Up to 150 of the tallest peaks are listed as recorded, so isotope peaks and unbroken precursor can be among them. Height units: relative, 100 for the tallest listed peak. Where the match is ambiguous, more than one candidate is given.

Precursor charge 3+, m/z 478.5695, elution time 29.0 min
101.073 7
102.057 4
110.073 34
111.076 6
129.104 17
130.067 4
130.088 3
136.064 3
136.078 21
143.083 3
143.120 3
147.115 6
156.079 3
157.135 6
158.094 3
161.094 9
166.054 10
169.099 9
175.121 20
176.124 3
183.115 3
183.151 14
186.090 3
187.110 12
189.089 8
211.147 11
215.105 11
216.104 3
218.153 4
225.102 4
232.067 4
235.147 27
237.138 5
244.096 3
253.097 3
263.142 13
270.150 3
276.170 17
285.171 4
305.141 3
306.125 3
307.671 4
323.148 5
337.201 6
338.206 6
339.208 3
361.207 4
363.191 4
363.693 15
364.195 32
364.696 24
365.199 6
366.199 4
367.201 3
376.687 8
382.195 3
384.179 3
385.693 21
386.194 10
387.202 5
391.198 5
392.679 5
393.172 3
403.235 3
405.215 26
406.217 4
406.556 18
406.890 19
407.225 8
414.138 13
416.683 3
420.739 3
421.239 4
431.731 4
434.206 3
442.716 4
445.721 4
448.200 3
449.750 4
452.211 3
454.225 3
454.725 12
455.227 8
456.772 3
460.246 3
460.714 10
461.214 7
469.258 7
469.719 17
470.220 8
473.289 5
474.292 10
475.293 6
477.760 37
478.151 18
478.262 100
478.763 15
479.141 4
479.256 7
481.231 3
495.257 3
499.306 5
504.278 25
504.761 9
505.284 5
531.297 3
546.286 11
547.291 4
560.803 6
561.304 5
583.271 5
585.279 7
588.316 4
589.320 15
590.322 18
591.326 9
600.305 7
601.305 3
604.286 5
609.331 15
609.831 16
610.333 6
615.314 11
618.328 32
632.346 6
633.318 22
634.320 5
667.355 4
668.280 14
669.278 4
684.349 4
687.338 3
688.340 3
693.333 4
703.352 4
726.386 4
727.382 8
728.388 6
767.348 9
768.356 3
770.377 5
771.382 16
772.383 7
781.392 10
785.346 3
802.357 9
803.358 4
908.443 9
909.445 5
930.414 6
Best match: QRWESDQVETR (high, 99%)
Mods: none; Molecular formula: C59H92N20O22; Monoisotopic mass: 1432.6695 Da; Precursor error: +12.0 ppm; Share of listed intensity explained: 13%; Backbone bonds with an ion: 6 of 10; Observed mass: 1432.687 Da
Assigned peaks: 101.073 a1 | 102.057 immonium E | 158.094 y1-NH3 | 175.121 y1 | 176.124 y1 isotope | 276.170 y2 | 285.171 b2 | 307.671 y5-H2O++ | 387.202 y3-H2O | 392.679 b6-H2O++ | 393.172 b6-NH3++ | 405.215 y3 | 406.217 y3 isotope | 454.225 b3-NH3 | 504.278 y4 | 505.284 y4 isotope | 583.271 b4-NH3 | 615.314 y5-NH3 | 632.346 y5 | 802.357 b6 | 803.358 b6 isotope | 930.414 b7
Probably mixed in: VDPIVHSVGHSER (3+), giving 215.105 b2 | 391.198 y3 | 585.279 y5 | 684.349 y6 | 771.382 y7 | 908.443 y8

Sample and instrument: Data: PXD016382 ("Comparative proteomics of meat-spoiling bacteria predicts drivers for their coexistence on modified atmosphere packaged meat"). The sample: material: bacterial cells; medium: meat simulation medium; time: exponential growth phase. For digestion, trypsin was used. MS2 spectra: HCD, acquired on Q Exactive HF-X.